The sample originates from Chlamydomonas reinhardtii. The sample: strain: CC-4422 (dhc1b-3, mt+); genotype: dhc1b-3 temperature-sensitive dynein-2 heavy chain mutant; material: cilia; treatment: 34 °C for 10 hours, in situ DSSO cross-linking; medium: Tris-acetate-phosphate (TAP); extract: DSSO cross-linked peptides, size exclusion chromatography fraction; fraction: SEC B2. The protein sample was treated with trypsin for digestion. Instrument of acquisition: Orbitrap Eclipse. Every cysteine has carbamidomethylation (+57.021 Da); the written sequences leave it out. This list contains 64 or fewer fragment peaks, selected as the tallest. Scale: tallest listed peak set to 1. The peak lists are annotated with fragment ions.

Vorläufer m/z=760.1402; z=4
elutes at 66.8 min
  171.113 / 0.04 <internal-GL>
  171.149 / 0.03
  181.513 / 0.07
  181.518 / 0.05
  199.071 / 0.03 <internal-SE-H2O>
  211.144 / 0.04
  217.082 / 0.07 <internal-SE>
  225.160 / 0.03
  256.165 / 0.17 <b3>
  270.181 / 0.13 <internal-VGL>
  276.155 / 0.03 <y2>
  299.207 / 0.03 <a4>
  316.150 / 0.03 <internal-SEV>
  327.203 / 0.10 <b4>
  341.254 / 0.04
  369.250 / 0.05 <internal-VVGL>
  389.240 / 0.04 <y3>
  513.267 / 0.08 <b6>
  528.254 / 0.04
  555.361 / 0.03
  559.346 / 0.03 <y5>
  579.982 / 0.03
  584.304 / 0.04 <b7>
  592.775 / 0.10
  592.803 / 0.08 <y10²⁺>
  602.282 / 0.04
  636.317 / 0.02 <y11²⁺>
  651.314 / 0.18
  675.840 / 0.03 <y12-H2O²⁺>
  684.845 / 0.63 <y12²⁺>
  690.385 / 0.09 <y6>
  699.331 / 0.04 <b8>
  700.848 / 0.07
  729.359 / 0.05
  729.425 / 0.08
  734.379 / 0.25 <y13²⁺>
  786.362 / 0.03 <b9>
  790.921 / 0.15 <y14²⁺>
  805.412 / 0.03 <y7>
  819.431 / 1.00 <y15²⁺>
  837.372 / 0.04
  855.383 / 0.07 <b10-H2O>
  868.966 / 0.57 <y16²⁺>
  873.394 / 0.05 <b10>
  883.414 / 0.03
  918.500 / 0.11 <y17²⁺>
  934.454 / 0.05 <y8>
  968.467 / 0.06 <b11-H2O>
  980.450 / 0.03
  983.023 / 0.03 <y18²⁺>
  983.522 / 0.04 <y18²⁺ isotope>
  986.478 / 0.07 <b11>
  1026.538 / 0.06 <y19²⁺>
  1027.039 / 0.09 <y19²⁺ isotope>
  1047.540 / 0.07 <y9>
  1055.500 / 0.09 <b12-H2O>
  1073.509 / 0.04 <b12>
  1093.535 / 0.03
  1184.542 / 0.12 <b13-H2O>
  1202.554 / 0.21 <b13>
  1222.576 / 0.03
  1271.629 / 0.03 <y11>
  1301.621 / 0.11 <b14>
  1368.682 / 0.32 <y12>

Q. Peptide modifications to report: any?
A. Nope.

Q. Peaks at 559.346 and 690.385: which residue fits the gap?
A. A gap of 131.039 fits methionine (M), residue mass 131.040.

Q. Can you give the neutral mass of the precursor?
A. Evaluating 4 × (m/z − 1.00728) gives 3036.532 Da.

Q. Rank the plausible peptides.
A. AALAGEADSSLSEVVGLVPSHLEDMGLLEK (almost certain, 99%)

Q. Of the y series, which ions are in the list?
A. y2, y3, y5, y6, y7, y8, y9, y10, y11, y12, y13, y14, y15, y16, y17, y18 and y19.

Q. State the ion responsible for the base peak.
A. The peak at m/z 819.431 is the ion y15²⁺, which here means the last 15 residues (GLVPSHLEDMGLLEK), charge 2+.

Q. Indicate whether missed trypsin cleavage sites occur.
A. Zero missed sites.